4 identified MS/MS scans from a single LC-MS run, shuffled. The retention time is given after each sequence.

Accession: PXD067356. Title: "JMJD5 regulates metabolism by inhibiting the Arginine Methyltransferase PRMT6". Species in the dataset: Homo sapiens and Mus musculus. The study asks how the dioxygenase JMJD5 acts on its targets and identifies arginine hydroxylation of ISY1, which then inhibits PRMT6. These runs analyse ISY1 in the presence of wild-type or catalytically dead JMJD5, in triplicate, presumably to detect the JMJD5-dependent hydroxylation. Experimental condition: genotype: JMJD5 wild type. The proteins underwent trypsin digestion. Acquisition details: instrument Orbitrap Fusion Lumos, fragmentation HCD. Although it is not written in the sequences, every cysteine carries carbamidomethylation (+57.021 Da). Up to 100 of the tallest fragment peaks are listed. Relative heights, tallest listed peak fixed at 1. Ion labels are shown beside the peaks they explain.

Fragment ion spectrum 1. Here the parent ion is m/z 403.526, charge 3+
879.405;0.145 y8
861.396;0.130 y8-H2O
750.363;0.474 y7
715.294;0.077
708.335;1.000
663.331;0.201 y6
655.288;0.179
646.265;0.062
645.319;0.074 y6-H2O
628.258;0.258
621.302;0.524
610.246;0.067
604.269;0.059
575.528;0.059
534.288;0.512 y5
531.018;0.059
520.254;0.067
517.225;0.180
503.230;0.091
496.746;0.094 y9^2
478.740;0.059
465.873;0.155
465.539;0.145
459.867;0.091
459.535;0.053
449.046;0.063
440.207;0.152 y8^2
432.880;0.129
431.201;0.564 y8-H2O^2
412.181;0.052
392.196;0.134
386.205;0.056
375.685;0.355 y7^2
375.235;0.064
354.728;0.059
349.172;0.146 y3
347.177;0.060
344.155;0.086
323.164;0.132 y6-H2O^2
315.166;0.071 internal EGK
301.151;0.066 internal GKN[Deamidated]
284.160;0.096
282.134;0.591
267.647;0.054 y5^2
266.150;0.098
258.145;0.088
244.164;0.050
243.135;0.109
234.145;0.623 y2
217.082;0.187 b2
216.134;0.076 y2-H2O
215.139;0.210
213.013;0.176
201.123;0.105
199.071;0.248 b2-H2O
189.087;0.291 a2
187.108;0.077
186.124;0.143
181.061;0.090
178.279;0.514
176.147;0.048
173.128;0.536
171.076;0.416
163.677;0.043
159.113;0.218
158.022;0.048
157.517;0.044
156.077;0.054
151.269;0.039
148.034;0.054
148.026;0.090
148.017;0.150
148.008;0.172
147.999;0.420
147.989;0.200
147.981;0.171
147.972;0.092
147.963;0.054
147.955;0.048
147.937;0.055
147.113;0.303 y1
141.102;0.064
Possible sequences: {"ESLESEGKN[Deamidated]SK": "99%"}
RT (min): 7.9

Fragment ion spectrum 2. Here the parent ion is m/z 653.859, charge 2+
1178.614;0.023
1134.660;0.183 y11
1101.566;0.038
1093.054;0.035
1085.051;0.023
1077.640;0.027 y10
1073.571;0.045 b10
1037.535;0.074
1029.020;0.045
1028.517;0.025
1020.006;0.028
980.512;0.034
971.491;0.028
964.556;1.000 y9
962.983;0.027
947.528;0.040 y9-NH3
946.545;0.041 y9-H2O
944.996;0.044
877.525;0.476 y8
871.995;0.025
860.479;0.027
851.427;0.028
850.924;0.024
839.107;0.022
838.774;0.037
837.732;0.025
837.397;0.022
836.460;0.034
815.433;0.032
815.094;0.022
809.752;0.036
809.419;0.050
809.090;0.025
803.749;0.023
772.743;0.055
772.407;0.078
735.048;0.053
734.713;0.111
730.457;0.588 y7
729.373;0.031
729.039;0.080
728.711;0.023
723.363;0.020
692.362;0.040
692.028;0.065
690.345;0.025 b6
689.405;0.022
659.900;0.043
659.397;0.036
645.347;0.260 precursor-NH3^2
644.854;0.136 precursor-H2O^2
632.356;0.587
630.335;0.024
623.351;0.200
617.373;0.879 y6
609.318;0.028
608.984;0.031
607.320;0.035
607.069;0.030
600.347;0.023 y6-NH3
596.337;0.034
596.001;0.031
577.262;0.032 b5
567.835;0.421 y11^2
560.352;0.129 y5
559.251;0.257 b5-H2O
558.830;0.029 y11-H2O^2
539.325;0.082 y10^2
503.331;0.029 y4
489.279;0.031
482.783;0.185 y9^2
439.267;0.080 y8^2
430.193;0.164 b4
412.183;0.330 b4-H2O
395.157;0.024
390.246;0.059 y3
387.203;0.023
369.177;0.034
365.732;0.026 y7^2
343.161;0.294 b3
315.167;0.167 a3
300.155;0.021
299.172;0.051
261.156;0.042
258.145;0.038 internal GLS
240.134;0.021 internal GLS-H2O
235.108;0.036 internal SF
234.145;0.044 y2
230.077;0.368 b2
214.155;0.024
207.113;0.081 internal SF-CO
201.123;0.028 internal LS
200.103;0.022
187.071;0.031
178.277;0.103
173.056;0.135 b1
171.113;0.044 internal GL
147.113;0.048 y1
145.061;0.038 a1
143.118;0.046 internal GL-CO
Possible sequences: {"[Carbamyl]-EGLSFLGGLRSK": "90%"}
RT (min): 44.2

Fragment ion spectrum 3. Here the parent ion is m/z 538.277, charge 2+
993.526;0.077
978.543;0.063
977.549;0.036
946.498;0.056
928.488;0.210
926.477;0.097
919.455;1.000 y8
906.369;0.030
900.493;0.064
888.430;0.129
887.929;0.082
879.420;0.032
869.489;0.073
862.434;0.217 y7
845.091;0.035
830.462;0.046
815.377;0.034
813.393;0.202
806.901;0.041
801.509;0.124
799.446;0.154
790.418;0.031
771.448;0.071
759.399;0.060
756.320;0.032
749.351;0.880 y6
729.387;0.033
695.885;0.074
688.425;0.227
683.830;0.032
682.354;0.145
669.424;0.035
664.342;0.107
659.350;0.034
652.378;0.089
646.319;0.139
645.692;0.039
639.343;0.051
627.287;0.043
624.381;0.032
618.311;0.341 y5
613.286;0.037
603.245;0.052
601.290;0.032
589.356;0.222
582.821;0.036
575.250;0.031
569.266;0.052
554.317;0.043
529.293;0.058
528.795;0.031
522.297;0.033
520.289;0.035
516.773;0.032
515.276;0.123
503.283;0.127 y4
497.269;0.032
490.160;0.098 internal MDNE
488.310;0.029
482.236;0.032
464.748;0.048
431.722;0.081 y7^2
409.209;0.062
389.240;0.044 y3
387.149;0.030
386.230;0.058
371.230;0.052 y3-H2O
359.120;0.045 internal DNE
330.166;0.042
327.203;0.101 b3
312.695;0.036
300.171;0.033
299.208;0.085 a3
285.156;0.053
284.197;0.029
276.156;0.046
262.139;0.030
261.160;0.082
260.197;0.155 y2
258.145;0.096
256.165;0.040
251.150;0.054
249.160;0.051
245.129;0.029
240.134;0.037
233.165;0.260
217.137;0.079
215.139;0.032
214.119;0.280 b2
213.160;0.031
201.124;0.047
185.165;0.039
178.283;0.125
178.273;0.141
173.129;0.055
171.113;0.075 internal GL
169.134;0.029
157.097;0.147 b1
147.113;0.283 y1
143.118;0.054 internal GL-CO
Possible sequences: {"[Carbamyl]-LGLMDNEIK": "85%"}
RT (min): 43.0

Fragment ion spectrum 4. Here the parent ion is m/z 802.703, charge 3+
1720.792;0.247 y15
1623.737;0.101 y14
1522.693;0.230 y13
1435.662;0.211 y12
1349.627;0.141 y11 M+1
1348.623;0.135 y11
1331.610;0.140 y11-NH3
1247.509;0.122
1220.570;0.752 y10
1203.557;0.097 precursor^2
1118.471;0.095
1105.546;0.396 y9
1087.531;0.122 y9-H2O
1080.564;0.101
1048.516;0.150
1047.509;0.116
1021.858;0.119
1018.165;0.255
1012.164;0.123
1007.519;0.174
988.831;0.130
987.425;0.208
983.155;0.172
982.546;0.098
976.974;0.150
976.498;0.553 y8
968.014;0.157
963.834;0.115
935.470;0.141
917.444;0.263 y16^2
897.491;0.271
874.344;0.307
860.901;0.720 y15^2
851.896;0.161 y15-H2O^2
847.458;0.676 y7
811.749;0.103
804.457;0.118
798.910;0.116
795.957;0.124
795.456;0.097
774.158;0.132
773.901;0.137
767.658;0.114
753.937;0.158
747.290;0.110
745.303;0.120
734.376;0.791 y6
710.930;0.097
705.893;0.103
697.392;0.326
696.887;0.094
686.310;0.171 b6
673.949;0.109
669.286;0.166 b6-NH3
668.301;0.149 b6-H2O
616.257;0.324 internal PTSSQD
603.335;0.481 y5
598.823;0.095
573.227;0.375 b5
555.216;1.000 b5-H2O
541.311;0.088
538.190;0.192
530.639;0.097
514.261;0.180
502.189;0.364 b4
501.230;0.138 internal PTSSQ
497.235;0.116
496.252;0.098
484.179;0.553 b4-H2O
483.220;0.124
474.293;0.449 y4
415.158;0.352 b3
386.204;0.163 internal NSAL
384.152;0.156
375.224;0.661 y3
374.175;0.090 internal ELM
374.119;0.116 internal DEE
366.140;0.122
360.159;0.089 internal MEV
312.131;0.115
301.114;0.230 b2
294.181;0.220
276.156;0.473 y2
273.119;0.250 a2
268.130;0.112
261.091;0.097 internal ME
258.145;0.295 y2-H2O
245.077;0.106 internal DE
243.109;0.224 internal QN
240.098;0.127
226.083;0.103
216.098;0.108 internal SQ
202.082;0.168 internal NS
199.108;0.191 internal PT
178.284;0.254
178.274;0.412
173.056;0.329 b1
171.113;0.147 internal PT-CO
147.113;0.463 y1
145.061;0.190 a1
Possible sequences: {"[Carbamyl]-EQNSALPTSSQDEELMEVVEK": "90%"}
RT (min): 46.0